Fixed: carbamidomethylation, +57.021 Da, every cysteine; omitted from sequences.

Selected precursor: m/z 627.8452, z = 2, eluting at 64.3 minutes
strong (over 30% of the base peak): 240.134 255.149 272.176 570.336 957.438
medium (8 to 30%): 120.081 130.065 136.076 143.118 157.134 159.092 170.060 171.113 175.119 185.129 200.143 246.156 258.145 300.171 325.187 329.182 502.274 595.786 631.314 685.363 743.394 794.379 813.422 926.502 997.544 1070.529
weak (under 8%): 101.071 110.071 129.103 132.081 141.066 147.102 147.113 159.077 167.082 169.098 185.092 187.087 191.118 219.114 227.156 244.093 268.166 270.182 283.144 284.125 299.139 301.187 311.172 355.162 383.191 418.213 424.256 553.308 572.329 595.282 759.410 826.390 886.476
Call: GTVALQDPINAR [very high]
Modifications: none
Monoisotopic mass: 1253.6728 Da
Mass error: +2.4 ppm
Matched intensity: 23%
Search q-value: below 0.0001
Precursor neutral mass: 1253.676 Da
Residues the ladder does not order: G1-T2, Q6-N10
Annotation: b3-H2O at 240.134 | y7 at 813.422 | y1 at 175.119 | b3 at 258.145 | y8 at 926.502 | b4 at 329.182 | y9 at 997.544 | y2 at 246.156 | int(PIN) at 325.187 | b2 at 159.077 | b5-H2O at 424.256 | b4-H2O at 311.172 | b2-H2O at 141.066 | Imm-Q at 101.071 | a4 at 301.187
Another precursor seems to contribute: WLYYEGQAAR (2+), giving b2 at 300.171 | y5 at 502.274 | y6 at 631.314 | y7 at 794.379 | y8 at 957.438 | y9 at 1070.529

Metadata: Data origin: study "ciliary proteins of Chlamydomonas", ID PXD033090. Source species: Chlamydomonas reinhardtii. Experimental condition: strain: 21gr (CC-1690, mt+); genotype: wild type; material: cilia. The digest was prepared with trypsin. Acquired on Q Exactive HF with HCD.